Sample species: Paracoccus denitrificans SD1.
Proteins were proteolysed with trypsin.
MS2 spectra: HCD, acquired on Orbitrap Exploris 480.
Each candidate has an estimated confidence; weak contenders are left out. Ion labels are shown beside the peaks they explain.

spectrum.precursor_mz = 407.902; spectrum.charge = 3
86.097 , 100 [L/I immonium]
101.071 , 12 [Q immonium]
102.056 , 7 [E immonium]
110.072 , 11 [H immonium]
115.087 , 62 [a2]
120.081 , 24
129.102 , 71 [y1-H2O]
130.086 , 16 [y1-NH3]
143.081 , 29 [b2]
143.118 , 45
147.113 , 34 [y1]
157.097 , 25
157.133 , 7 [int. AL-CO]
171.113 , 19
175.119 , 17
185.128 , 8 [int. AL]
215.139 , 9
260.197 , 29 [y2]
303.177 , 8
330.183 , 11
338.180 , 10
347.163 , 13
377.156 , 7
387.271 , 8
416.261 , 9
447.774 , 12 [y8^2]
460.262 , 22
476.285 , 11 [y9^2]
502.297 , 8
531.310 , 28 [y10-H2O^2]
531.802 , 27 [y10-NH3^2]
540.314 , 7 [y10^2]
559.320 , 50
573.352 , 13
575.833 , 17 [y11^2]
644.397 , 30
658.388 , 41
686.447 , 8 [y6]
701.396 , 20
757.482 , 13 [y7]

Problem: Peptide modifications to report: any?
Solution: Nope.

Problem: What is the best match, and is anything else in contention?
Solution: AAQGHALIAEIK (confidence 99%)

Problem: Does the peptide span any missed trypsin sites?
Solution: It has none.